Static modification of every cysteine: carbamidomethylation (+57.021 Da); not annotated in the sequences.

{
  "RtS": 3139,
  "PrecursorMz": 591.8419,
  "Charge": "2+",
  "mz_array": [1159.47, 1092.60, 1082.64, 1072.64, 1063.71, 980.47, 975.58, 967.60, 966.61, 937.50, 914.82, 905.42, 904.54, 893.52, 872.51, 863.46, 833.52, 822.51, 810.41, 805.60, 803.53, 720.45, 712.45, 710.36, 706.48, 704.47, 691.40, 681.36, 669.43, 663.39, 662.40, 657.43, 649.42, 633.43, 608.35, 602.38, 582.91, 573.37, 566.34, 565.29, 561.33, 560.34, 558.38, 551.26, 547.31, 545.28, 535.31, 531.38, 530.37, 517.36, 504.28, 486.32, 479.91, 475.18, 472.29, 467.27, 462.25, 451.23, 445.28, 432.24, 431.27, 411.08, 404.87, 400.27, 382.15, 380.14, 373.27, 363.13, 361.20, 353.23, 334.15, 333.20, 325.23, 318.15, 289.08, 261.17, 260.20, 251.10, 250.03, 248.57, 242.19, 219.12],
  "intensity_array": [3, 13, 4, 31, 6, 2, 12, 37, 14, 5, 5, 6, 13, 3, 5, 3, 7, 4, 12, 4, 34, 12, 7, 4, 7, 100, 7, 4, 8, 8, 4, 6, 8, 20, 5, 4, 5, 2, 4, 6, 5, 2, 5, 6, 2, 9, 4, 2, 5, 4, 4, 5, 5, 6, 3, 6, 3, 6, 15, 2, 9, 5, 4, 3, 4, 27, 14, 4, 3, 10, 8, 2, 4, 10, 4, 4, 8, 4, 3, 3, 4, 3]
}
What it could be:
1) TDYVAFLILK - near certain
Mods: none | Intensity explained: 34% | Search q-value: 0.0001 | From protein: L-aspartate oxidase (SAMN05444388_11231, A0A1M5TTA7) | Precursor neutral mass: 1181.669 Da | Residues whose order the peaks leave open: T1-D2, F6-L7, L9-K10
Fragment assignments: 260.20 (y2), 373.27 (y3), 380.14 (b3), 633.43 (y5), 704.47 (y6), 803.53 (y7), 810.41 (b7), 966.61 (y8)

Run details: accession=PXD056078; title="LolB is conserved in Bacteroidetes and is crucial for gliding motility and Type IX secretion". Sampled organism(s): Flavobacterium johnsoniae. Protease: trypsin. Mass spectrometer used: timsTOF Pro.